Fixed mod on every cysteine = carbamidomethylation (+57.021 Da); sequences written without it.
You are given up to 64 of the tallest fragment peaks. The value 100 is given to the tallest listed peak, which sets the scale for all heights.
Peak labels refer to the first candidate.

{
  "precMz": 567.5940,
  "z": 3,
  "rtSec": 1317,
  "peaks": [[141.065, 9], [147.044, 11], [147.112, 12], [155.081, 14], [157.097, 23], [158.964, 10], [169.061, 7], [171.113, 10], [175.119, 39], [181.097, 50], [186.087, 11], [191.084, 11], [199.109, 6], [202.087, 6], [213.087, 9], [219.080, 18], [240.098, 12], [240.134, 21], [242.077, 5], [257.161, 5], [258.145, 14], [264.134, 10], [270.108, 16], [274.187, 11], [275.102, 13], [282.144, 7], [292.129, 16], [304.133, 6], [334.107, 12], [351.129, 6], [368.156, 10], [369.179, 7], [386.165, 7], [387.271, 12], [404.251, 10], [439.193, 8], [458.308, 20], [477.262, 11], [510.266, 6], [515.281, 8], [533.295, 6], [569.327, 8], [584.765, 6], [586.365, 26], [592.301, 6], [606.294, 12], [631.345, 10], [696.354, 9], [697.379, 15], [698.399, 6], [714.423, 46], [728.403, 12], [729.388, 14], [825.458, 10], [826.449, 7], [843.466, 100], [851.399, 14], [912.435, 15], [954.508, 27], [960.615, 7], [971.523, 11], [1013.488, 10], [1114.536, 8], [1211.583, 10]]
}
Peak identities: 147.112 [y1], 404.251 [y3], 533.295 [y4], 696.354 [y5], 912.435 [y7], 1013.488 [y8], 1114.536 [y9], 1211.583 [y10], 606.294 [y10^2], 157.097 [b2], 304.133 [b3], 258.145 [y2-H2O], 515.281 [y4-H2O], 240.134 [b3-CH4SO]
Assignment: GVM[Oxidation]ADPTTSEYEKEK (confidence 99%)
Modifications: oxidation on M3
Calculated mass: 1699.7611 Da
Precursor error: -0.5 ppm
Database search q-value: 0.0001
Protein: Heat shock protein 60 (MMYC01_201385, A0A175WCI9)
Residues: 377-391
Observed mass: 1699.760 Da
Residues whose order the peaks leave open: G1-V2, A4-D5, S9-E10, K13-E14

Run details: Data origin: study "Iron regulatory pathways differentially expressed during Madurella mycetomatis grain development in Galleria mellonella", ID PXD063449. organism=Madurella mycetomatis. Recorded for this sample: strain: MM55; material: mycelia; treatment: iron limitation; time: 7 days; medium: iron-deplete yeast nitrogen base with glucose and glutamine, pH 6.5; extract: SDS lysate, FASP tryptic digest. Digestion protease: trypsin. Mass spectrometer Q Exactive, fragmentation HCD.